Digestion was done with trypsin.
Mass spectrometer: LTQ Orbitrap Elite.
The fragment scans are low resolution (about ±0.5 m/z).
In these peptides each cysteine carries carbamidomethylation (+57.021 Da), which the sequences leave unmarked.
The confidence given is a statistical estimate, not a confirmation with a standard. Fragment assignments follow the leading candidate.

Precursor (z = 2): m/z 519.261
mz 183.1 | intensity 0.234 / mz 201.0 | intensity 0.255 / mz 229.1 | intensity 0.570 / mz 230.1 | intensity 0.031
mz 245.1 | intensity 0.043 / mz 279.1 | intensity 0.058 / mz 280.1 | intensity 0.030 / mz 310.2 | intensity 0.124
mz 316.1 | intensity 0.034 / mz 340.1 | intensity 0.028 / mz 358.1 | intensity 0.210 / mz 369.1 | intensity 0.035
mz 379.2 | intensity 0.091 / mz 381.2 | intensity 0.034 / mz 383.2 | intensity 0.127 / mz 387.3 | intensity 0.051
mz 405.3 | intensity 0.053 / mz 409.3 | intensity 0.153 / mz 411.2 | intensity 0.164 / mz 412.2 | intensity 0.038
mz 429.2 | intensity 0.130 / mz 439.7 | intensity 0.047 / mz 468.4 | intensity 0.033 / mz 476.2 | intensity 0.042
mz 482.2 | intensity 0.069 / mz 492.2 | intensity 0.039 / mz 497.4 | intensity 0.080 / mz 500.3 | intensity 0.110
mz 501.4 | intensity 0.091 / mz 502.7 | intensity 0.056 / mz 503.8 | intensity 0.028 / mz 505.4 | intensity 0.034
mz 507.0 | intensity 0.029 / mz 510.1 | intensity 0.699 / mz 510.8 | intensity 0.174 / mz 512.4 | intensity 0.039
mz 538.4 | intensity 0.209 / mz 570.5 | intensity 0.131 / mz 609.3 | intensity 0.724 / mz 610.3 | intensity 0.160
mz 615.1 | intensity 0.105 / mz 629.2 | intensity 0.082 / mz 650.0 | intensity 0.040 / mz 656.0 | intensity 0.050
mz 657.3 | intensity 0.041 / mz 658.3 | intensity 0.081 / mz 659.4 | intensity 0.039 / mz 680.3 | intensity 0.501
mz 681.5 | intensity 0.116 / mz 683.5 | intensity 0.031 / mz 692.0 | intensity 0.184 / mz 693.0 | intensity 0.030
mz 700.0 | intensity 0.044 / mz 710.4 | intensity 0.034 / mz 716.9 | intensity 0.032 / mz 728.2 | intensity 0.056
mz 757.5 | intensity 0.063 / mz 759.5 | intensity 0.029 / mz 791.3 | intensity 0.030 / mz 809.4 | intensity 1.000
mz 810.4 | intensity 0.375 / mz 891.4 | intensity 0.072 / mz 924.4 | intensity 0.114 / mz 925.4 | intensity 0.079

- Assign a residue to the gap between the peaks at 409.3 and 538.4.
  The residue mass of glutamate (E) is 129.0, which matches the gap of 129.1.

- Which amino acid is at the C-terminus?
  Lysine (K)

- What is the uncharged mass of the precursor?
  Neutral mass = 2 × (m/z − 1.00728) = 1036.507 Da.

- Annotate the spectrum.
  a2 201.0, b2 229.1, y2 310.2, b3-18 340.1, b3 358.1, y7(2+) 405.3, y3 409.3, b4-18 411.2, b4-18 13C 412.2, b4 429.2, b5-18 482.2, b5 500.3, p-18(2+) 510.1, y4 538.4, y5 609.3, y5 13C 610.3, b6 629.2, y6 680.3, y6 13C 681.5, b7-18 710.4, y7-18 791.3, y7 809.4, y7 13C 810.4, b8 891.4, y8 924.4, y8 13C 925.4

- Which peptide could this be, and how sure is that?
  * LDEAAEVYK (firm, 99%)

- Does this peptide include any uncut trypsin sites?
  No missed sites.